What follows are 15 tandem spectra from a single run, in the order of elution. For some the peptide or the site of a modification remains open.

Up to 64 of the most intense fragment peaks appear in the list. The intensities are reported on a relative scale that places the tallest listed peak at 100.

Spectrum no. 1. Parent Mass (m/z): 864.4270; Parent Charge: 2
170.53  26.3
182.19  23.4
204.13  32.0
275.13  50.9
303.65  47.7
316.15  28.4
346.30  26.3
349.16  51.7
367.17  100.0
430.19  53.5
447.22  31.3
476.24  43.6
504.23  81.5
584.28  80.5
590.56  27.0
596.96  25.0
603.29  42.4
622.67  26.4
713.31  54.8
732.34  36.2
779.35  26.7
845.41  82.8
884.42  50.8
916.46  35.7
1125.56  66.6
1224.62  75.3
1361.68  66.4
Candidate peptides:
1. TQHHVEALVEHQN[Deamidated]GK (confidence 90%)
2. TQHHVEALVEHQ[Deamidated]NGK (confidence 10%)
The doubt is over which residue is modified.
Cleavages seen: 9 of 14
Peaks accounted for (best match):
* 204.13 = y2
* 275.13 = int(HH)
* 349.16 = b3-18
* 367.17 = b3
* 430.19 = y4-17
* 447.22 = y4
* 476.24 = a4
* 504.23 = b4
* 584.28 = y5
* 603.29 = b5
* 713.31 = y6
* 732.34 = b6
* 916.46 = b8
* 1125.56 = y10
* 1224.62 = y11
* 1361.68 = y12

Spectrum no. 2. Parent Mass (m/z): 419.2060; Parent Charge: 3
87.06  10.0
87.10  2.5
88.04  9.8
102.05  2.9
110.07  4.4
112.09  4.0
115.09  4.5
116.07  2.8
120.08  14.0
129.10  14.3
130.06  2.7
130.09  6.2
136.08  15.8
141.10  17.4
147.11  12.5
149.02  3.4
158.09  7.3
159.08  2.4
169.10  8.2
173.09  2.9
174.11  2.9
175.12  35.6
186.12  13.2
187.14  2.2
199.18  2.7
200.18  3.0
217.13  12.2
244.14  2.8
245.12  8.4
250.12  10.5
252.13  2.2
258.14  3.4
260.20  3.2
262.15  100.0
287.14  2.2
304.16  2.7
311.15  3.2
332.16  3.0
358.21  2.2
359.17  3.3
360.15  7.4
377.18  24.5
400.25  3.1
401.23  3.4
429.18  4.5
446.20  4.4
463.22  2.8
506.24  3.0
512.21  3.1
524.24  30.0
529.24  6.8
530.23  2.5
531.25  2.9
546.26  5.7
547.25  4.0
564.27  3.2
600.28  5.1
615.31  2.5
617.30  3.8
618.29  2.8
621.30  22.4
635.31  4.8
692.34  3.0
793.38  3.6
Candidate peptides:
1. [Carbamidomethyl]-NYKTAPFDSR (confidence 40%)
2. NYK[Carbamidomethyl]TAPFDSR (confidence 35%)
3. something unlisted (confidence 25%)
The doubt is over which residue is modified.
Peaks accounted for (best match):
* 87.06 = imm N
* 88.04 = imm D
* 112.09 = imm R-17
* 120.08 = imm F
* 136.08 = imm Y
* 141.10 = int(AP-28)
* 158.09 = y1-17
* 169.10 = int(AP)
* 173.09 = int(TA)
* 175.12 = y1
* 244.14 = y2-18
* 245.12 = y2-17
* 262.15 = y2
* 311.15 = y5^2
* 360.15 = y3-17
* 377.18 = y3
* 446.20 = b3-17
* 463.22 = b3
* 524.24 = y4
* 546.26 = b4-18
* 547.25 = b4-17
* 564.27 = b4
* 617.30 = b5-18
* 618.29 = b5-17
* 621.30 = y5
* 635.31 = b5
* 692.34 = y6
* 793.38 = y7

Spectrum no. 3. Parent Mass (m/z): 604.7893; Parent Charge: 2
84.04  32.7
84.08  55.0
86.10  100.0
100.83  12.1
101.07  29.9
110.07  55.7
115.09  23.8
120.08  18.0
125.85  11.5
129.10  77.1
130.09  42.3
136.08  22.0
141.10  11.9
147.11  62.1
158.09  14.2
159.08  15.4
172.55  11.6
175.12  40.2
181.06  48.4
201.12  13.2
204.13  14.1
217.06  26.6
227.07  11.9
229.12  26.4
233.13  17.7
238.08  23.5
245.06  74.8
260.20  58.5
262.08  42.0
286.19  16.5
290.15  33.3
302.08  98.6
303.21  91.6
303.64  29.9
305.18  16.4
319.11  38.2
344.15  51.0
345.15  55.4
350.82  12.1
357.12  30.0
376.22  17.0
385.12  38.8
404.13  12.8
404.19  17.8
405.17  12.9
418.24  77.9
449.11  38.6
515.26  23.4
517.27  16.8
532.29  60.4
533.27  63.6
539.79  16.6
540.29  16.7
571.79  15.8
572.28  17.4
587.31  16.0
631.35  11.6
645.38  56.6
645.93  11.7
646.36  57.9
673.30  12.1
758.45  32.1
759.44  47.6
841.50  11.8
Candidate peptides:
1. M[Oxidation]NGMLLN[Deamidated]DRK (confidence 90%)
Cleavages seen: 8 of 9
Peaks accounted for:
* 84.08 = imm K-17
* 86.10 = imm L/I
* 129.10 = y1-18
* 130.09 = y1-17
* 147.11 = y1
* 245.06 = b2-17
* 262.08 = b2
* 286.19 = y2-17
* 302.08 = b3-17
* 303.21 = y2
* 319.11 = b3
* 344.15 = int(LN[Deamidated]D)
* 418.24 = y3
* 515.26 = y4-18
* 533.27 = y4
* 646.36 = y5
* 759.44 = y6

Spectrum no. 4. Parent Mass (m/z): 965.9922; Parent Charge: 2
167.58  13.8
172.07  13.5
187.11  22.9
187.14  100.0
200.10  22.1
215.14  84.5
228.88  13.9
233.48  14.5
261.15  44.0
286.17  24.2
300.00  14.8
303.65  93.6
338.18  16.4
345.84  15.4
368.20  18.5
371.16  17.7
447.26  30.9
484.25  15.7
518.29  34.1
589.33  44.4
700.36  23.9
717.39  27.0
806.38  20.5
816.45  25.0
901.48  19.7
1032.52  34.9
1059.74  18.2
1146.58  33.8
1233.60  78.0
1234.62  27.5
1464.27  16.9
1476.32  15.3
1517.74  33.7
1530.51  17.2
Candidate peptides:
1. TIAQGNLSNTDVQAAK[Carboxymethyl]NK (confidence 75%)
2. something unlisted (confidence 25%)
Peaks accounted for:
* 172.07 = int(GN)
* 187.14 = a2
* 200.10 = int(AQ)
* 215.14 = b2
* 261.15 = y2
* 286.17 = b3
* 371.16 = int(AQGN)
* 447.26 = y3
* 518.29 = y4
* 589.33 = y5
* 700.36 = y6-17
* 717.39 = y6
* 816.45 = y7
* 1032.52 = y9
* 1146.58 = y10
* 1233.60 = y11
* 1517.74 = y14

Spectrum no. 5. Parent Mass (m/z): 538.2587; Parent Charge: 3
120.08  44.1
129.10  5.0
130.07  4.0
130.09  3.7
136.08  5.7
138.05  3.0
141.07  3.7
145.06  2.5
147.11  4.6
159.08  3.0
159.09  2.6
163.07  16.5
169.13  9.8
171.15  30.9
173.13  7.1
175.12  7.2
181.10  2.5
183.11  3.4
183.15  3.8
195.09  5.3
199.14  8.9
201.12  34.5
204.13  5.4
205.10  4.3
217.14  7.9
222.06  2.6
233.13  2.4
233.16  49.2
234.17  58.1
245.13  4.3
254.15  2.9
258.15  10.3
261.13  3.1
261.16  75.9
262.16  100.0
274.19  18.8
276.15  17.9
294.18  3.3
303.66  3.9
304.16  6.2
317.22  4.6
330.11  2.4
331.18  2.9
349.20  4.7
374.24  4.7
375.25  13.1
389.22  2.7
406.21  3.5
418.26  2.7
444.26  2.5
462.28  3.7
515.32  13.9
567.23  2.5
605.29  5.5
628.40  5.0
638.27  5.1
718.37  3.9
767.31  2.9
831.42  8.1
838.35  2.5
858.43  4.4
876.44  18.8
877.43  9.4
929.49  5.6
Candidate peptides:
1. GHGEWAEAM[Oxidation]LPTLGK (confidence 90%)
Cleavages seen: 11 of 14
Peaks accounted for:
* 129.10 = y1-18
* 130.09 = y1-17
* 147.11 = y1
* 159.09 = imm W
* 195.09 = b2
* 201.12 = y4-17^2
* 204.13 = y2
* 317.22 = y3
* 418.26 = y4
* 515.32 = y5
* 567.23 = b5
* 628.40 = y6
* 638.27 = b6
* 767.31 = b7
* 838.35 = b8

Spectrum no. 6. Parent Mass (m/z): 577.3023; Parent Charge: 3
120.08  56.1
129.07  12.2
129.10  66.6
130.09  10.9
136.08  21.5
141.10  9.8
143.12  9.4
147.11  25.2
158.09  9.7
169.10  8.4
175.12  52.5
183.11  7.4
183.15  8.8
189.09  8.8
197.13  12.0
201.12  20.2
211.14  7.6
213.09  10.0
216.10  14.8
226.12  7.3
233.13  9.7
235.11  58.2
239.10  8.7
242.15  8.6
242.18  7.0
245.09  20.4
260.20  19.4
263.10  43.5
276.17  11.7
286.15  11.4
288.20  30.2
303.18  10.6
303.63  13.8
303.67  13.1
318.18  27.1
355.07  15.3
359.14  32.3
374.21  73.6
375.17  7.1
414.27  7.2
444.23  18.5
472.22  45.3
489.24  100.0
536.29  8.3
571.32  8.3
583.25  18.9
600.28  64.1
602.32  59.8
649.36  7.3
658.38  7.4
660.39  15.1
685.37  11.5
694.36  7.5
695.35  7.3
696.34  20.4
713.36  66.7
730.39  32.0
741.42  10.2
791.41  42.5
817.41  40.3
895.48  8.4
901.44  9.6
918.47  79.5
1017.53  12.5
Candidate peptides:
1. PM[Oxidation]NIQLVTSQIDAQR (confidence 99%)
Cleavages seen: 13 of 14
Peaks accounted for:
* 158.09 = y1-17
* 175.12 = y1
* 183.11 = int(VT-18)
* 189.09 = int(TS)
* 201.12 = int(VT)
* 216.10 = int(SQ)
* 242.15 = int(IQ)
* 245.09 = b2
* 286.15 = y2-17
* 303.18 = y2
* 359.14 = b3
* 374.21 = y3
* 375.17 = int(M[Oxidation]NI)
* 444.23 = a4
* 472.22 = b4
* 489.24 = y4
* 536.29 = b5-64
* 583.25 = b5-17
* 600.28 = b5
* 602.32 = y5
* 695.35 = b6-18
* 696.34 = b6-17
* 713.36 = b6
* 730.39 = y6
* 817.41 = y7
* 895.48 = b8-18
* 901.44 = y8-17
* 918.47 = y8
* 1017.53 = y9

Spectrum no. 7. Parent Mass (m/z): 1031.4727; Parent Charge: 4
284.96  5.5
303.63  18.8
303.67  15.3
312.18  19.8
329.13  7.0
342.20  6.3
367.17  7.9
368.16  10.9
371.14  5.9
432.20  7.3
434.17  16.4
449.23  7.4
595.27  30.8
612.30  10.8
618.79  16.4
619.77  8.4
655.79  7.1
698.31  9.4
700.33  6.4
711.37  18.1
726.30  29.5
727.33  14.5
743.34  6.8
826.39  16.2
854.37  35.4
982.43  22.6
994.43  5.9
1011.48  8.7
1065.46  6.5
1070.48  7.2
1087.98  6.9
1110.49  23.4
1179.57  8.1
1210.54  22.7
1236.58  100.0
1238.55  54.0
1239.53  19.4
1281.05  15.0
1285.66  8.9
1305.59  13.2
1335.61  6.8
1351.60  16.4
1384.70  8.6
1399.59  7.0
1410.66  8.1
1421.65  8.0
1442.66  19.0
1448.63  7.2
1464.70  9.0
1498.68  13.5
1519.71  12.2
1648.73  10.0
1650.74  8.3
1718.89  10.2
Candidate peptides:
1. RGSMYMQQQQPLLSTQDFNM[Oxidation]AADIDPQNADVYHHR as its M+1 isotope (confidence 99%)
Cleavages seen: 21 of 34
Peaks accounted for:
* 312.18 = y2
* 432.20 = b4
* 449.23 = y3
* 595.27 = b5
* 612.30 = y4
* 618.79 = y10^2
* 619.77 = b10^2
* 698.31 = a6
* 711.37 = y5
* 726.30 = b6
* 826.39 = y6
* 854.37 = b7
* 982.43 = b8
* 994.43 = y8-17
* 1011.48 = y8
* 1065.46 = y18^2
* 1070.48 = b18^2
* 1110.49 = b9
* 1210.54 = a10
* 1236.58 = y10
* 1238.55 = b10
* 1281.05 = y22^2
* 1335.61 = b11
* 1351.60 = y11
* 1410.66 = y25-64^2
* 1442.66 = y25^2
* 1464.70 = y12
* 1648.73 = b29^2
* 1650.74 = y14

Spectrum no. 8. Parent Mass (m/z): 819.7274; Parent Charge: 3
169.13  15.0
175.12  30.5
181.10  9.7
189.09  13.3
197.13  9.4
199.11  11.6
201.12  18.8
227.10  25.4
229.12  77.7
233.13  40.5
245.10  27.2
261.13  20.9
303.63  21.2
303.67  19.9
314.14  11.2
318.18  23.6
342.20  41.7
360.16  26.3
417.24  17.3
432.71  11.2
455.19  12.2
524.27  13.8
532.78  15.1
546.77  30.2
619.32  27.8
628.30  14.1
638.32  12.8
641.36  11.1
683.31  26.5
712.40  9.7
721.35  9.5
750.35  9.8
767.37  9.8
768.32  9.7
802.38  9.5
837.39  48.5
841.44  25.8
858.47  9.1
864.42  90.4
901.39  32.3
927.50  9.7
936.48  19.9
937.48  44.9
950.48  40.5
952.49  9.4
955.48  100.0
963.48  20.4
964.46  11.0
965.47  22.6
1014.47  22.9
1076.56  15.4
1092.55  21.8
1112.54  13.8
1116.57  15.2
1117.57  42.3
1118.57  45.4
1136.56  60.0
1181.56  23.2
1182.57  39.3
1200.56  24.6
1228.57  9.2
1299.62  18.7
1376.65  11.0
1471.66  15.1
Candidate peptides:
1. RLEIEAENHYWLSMPYM[Oxidation]TR as its M+2 isotope (confidence 95%)
Cleavages seen: 10 of 18
Peaks accounted for:
* 175.12 = y1
* 546.77 = b9^2
* 619.32 = y5-64
* 628.30 = b10^2
* 641.36 = b5
* 683.31 = y5
* 712.40 = b6
* 721.35 = b11^2
* 837.39 = y7-64
* 841.44 = b7
* 901.39 = y7
* 937.48 = b8-18
* 950.48 = y8-64
* 955.48 = b8
* 1014.47 = y8
* 1092.55 = b9
* 1136.56 = y9-64
* 1200.56 = y9
* 1299.62 = y10-64

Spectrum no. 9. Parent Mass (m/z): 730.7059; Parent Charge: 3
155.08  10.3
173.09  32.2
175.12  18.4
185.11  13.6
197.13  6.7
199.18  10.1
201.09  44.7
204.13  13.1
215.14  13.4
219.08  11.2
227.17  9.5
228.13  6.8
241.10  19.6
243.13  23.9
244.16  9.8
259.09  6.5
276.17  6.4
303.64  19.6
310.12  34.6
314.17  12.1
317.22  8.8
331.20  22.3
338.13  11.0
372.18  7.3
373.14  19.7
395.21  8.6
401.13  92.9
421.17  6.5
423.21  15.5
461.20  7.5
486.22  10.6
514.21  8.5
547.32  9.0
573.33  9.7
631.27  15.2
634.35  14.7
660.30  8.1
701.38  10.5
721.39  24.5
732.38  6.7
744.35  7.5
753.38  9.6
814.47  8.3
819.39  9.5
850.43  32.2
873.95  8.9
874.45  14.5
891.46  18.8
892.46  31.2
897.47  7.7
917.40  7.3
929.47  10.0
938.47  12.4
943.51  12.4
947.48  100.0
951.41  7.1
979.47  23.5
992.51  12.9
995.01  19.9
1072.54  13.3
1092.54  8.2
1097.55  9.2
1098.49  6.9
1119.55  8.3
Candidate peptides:
1. AELEELRQQLEESSSALTR as its M+1 isotope (confidence 99%)
Cleavages seen: 11 of 18
Peaks accounted for:
* 173.09 = a2
* 175.12 = y1
* 201.09 = b2
* 276.17 = y2
* 314.17 = b3
* 372.18 = int(ELE)
* 547.32 = y5
* 634.35 = y6
* 721.39 = y7
* 850.43 = y8
* 873.95 = y15^2
* 874.45 = y15^2 isotope
* 929.47 = y16-18^2
* 938.47 = y16^2
* 979.47 = y9
* 995.01 = y17^2
* 1092.54 = y10
* 1097.55 = b9

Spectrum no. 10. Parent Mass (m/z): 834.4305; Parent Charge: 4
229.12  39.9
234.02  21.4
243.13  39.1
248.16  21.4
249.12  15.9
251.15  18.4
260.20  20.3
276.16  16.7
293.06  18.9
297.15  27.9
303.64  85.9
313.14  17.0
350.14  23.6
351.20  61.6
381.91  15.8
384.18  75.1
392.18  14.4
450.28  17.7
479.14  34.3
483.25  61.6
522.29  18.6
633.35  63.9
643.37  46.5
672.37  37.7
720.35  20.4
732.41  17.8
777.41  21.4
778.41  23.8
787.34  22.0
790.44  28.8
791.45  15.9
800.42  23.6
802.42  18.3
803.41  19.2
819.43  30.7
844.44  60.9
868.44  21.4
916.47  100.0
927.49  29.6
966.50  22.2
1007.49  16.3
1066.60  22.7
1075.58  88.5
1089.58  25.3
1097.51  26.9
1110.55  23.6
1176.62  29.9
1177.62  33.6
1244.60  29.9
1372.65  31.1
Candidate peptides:
1. KYQLTNAFGSFDLLDNTDIHLHFPAGAVTK as its M+1 isotope (confidence 90%)
Cleavages seen: 10 of 29
Peaks accounted for:
* 248.16 = y2
* 297.15 = int(PAGA)
* 350.14 = int(SFD)
* 643.37 = y7
* 790.44 = y8
* 802.42 = b7-17
* 803.41 = b7-17 isotope
* 819.43 = b7
* 868.44 = y16^2
* 916.47 = y17-17^2
* 927.49 = y9
* 966.50 = b8
* 1110.55 = b10
* 1177.62 = y11
* 1372.65 = b12

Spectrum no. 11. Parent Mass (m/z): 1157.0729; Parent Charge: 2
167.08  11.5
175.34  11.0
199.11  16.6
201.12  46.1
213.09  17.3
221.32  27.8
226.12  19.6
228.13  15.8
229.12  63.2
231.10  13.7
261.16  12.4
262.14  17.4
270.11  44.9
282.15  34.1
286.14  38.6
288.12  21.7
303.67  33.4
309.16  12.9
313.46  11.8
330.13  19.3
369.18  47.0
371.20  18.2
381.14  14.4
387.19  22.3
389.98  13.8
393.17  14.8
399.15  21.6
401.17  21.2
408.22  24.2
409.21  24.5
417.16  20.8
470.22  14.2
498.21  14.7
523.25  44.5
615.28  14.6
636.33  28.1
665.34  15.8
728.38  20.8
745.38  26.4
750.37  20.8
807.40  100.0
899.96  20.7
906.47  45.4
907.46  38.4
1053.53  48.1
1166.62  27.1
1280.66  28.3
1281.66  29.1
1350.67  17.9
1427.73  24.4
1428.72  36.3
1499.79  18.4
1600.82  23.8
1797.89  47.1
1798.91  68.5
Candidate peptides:
1. VEGTEPTTAFNLFVGNLNFN[Deamidated]K (confidence 55%)
2. VEGTEPTTAFNLFVGNLN[Deamidated]FNK (confidence 40%)
The doubt is over which residue is modified.
Peaks accounted for (best match):
* 199.11 = int(PT)
* 201.12 = a2
* 213.09 = int(TE-18)
* 228.13 = int(NL)
* 229.12 = b2
* 231.10 = int(TE)
* 261.16 = int(LF)
* 262.14 = y2
* 270.11 = int(EGT-18)
* 286.14 = b3
* 288.12 = int(EGT)
* 369.18 = b4-18
* 387.19 = b4
* 409.21 = y3
* 417.16 = int(EGTE)
* 498.21 = b5-18
* 523.25 = y4
* 636.33 = y5
* 750.37 = y6
* 807.40 = y7
* 906.47 = y8
* 1053.53 = y9
* 1166.62 = y10
* 1280.66 = y11
* 1281.66 = y11 isotope
* 1427.73 = y12
* 1428.72 = y12 isotope
* 1797.89 = y16
* 1798.91 = y16 isotope

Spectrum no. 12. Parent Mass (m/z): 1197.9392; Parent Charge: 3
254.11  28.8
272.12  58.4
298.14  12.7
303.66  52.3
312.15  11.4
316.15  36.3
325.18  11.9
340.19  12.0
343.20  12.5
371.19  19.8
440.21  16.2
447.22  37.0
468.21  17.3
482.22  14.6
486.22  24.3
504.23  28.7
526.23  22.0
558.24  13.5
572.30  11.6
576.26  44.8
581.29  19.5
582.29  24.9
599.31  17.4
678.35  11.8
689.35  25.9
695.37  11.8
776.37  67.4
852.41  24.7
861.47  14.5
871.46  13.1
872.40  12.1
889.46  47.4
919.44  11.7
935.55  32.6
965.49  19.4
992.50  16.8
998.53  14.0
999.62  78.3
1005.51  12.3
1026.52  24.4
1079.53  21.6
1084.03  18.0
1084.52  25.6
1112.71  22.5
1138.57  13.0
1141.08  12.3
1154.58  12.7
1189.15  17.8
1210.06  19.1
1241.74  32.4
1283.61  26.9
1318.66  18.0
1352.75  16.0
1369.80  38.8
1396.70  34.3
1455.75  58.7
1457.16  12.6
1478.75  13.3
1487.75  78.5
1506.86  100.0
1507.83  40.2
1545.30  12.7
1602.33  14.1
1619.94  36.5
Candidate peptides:
1. TSTVDLPIENQLLWQIDREM[Oxidation]LNLYIENEGK as its M+1 isotope (confidence 85%)
2. something unlisted (confidence 15%)
Cleavages seen: 9 of 29
Peaks accounted for:
* 272.12 = b3-18
* 316.15 = y3-17
* 340.19 = int(PIE)
* 371.19 = b4-18
* 447.22 = y4
* 486.22 = b5-18
* 504.23 = b5
* 576.26 = y5
* 599.31 = b6-18
* 689.35 = y6
* 695.37 = int(PIENQL)
* 852.41 = y7
* 965.49 = y8
* 1079.53 = y9
* 1084.03 = y17^2
* 1455.75 = y24-64^2
* 1478.75 = y24-18^2
* 1487.75 = y24^2

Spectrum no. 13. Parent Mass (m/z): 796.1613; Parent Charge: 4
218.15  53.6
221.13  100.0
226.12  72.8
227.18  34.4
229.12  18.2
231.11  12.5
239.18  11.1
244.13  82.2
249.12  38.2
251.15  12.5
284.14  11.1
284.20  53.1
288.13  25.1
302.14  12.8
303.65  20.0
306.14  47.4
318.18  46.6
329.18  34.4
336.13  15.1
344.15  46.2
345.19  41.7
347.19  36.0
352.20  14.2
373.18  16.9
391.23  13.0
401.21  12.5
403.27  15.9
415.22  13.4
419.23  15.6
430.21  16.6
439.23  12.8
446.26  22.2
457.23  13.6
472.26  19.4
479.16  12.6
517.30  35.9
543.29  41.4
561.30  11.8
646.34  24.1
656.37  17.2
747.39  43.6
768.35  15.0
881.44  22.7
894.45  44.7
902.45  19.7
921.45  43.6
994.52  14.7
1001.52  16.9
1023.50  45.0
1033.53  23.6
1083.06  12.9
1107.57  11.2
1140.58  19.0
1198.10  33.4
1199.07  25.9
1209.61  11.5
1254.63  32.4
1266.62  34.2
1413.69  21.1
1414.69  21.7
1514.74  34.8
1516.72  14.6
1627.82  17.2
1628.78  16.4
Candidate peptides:
1. AATFGLILDDVSLTHLTFGK[Carboxymethyl]EFTEAVEAK (confidence 75%)
2. something unlisted (confidence 25%)
Peaks accounted for:
* 218.15 = y2
* 221.13 = int(TF-28)
* 226.12 = b3-18
* 227.18 = int(LI)
* 229.12 = int(LD)
* 231.11 = int(TF-18)
* 244.13 = b3
* 249.12 = int(TF)
* 251.15 = int(HL)
* 284.20 = int(GLI)
* 288.13 = int(TFG-18)
* 306.14 = int(TFG)
* 318.18 = int(FGL)
* 329.18 = y3-18
* 344.15 = int(LDD)
* 347.19 = y3
* 352.20 = int(LTH)
* 373.18 = b4-18
* 415.22 = int(DVSL)
* 419.23 = int(TFGL)
* 430.21 = b5-18
* 439.23 = y8-17^2
* 446.26 = y4
* 457.23 = int(ILDD)
* 517.30 = y5
* 543.29 = b6-18
* 561.30 = b6
* 646.34 = y6
* 656.37 = b7-18
* 747.39 = y7
* 894.45 = y8
* 1023.50 = y9
* 1033.53 = y18^2
* 1083.06 = y19^2
* 1140.58 = y20^2
* 1198.10 = y21^2
* 1209.61 = y10
* 1254.63 = y22^2
* 1266.62 = y11
* 1413.69 = y12
* 1414.69 = y12 isotope
* 1514.74 = y13
* 1627.82 = y14

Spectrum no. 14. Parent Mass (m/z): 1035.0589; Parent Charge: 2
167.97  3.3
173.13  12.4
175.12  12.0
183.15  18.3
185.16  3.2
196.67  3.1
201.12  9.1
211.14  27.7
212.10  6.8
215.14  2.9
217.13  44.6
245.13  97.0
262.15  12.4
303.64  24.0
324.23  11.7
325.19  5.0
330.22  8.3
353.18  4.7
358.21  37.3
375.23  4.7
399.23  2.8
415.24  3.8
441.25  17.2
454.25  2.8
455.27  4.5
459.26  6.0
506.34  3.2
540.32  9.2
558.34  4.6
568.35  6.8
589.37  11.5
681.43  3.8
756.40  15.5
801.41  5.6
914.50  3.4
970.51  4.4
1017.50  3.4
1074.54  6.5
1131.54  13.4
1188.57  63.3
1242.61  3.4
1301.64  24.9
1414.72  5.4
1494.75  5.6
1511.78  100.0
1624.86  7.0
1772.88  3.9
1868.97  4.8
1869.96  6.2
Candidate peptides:
1. TVPFLPLLGGC[Carbamidomethyl]ID[Dehydrated]DTILSR (confidence 45%)
2. TVPFLPLLGGC[Carbamidomethyl]IDD[Dehydrated]TILSR (confidence 45%)
The doubt is over which residue is modified.
Peaks accounted for (best match):
* 173.13 = a2
* 175.12 = y1
* 183.15 = int(LP-28)
* 201.12 = b2
* 211.14 = int(LP)
* 215.14 = int(TI)
* 245.13 = y2-17
* 262.15 = y2
* 324.23 = int(LPL)
* 358.21 = y3-17
* 375.23 = y3
* 455.27 = int(PFLP)
* 540.32 = b5-18
* 558.34 = b5
* 568.35 = int(PFLPL)
* 589.37 = y5
* 681.43 = int(PFLPLL)
* 756.40 = y14^2
* 801.41 = y7
* 914.50 = y8
* 1074.54 = y9
* 1131.54 = y10
* 1188.57 = y11
* 1301.64 = y12
* 1414.72 = y13
* 1494.75 = y14-17
* 1511.78 = y14
* 1624.86 = y15
* 1868.97 = y17
* 1869.96 = y17 isotope

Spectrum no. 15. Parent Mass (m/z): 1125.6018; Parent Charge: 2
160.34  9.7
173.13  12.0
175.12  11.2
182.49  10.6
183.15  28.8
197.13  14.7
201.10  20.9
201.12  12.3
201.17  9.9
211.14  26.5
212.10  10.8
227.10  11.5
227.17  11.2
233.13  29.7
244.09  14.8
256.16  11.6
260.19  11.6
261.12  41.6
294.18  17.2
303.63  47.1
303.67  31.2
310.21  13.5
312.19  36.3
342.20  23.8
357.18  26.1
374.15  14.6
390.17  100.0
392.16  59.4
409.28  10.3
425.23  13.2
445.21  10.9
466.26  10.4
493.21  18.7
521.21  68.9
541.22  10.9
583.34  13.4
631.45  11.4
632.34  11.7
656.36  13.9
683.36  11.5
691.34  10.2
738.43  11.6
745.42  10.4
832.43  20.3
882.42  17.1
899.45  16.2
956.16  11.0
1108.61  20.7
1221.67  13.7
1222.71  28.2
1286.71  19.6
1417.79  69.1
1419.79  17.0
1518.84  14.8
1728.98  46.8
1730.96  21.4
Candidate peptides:
1. MPYEPLTPVLYLSLWDALK as its M+1 isotope (confidence 99%)
Cleavages seen: 9 of 18
Peaks accounted for:
* 201.10 = a2
* 260.19 = y2
* 294.18 = int(PLT-18)
* 310.21 = int(PVL)
* 312.19 = int(PLT)
* 374.15 = b3-18
* 390.17 = int(PYE)
* 392.16 = b3
* 493.21 = a4
* 521.21 = b4
* 632.34 = y5
* 745.42 = y6
* 1108.61 = y9
* 1221.67 = y10
* 1417.79 = y12
* 1518.84 = y13
* 1728.98 = y15

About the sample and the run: The study's record names Caenorhabditis elegans and Homo sapiens. enzyme=trypsin. Spectra were recorded on Q Exactive HF using HCD fragmentation.